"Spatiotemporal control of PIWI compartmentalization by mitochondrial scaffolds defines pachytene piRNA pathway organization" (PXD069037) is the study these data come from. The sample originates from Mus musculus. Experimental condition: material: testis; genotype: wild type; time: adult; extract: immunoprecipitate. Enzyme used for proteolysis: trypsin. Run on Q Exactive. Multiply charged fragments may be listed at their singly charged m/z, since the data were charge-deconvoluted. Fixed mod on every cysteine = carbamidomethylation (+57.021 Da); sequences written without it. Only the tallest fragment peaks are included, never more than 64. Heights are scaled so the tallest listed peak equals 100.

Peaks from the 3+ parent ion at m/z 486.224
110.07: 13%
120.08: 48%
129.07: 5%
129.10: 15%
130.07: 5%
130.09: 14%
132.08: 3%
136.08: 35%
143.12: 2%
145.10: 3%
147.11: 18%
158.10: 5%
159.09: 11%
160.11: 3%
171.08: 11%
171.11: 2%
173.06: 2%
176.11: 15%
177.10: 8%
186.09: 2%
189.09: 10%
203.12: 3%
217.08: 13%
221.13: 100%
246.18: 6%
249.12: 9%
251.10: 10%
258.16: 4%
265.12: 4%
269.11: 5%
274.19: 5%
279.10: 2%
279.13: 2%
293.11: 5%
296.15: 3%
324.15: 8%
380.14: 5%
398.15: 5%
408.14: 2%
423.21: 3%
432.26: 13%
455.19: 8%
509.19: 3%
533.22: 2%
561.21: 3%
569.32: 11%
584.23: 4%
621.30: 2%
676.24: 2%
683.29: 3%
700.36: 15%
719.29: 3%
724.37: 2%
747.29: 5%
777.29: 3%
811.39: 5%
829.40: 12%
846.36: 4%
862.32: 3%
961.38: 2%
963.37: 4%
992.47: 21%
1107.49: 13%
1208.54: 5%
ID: TFTDYEMHWVK 0.99
Intensity explained: 80%
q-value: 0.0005
Peptide ends: one end was not made by the enzyme
Residues whose order the peaks leave open: T1-F2
Matched peaks: 221.13 [a2]; 120.08 [imm F]; 136.08 [imm Y]; 992.47 [y7]; 147.11 [y1]; 700.36 [y5]; 129.10 [y1-H2O]; 130.09 [y1-NH3]; 432.26 [y3]; 110.07 [imm H]; 217.08 [int. TD]; 1107.49 [y8]; 829.40 [y6]; 159.09 [imm W]; 569.32 [y4]; 189.09 [int. TD-CO]; 251.10 [int. DY-CO]; 249.12 [b2]; 324.15 [int. HW]; 455.19 [int. MHW]; 246.18 [y2]; 293.11 [int. YE]; 398.15 [int. EMH]; 1208.54 [y9]; 269.11 [int. MH]; 811.39 [y6-H2O]; 380.14 [int. TDY]; 265.12 [int. YE-CO]; 584.23 [int. EMHW]; 296.15 [int. HW-CO]; 561.21 [int. YEMH]; 423.21 [int. HWV]; 509.19 [int. TDYE]; 279.10 [int. DY]; 408.14 [int. DYE]